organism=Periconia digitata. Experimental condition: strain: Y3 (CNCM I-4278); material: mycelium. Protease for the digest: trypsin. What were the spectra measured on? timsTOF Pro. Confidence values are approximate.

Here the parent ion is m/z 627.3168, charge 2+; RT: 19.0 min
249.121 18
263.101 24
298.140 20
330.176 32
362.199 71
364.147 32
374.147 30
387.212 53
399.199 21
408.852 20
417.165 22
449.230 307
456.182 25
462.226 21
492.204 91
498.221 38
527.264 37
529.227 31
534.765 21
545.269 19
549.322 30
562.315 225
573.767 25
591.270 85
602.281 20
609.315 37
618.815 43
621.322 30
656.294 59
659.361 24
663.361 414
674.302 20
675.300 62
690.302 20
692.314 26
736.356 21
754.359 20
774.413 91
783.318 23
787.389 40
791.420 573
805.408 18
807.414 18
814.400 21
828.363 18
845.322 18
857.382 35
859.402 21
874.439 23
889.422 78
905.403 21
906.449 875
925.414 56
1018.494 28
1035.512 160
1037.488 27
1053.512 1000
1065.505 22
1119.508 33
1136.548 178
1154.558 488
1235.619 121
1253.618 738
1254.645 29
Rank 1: VTFDQTISSGAK - almost certain, 99%
Modifications: none; Monoisotopic mass: 1252.6299 Da; Share of listed intensity explained: 84%; Bonds covered: 8 of 11; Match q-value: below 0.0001; From protein: Aminopeptidase (PDIGIT_LOCUS14916, A0A9W4USV9); Position in protein: 206-217; Taxon: Periconia digitata; Precursor neutral mass: 1252.619 Da; Residues the ladder does not order: S9-K12
Ion assignments:
mz,ion
249.121,int. TF
263.101,int. FD
330.176,b3-H2O+
362.199,y4+
364.147,int. TFD
387.212,y8-H2O++
449.230,y5+
492.204,int. TFDQ
527.264,y10++
562.315,y6+
591.270,b5+
618.815,parent-NH3++
663.361,y7+
674.302,b6-H2O+
675.300,b6-NH3+
692.314,b6+
787.389,b7-H2O+
791.420,y8+
805.408,b7+
874.439,b8-H2O+
889.422,y9-NH3+
906.449,y9+
1018.494,b10-H2O+
1035.512,y10-H2O+
1053.512,y10+
1136.548,y11-H2O+
1154.558,y11+
1253.618,parent+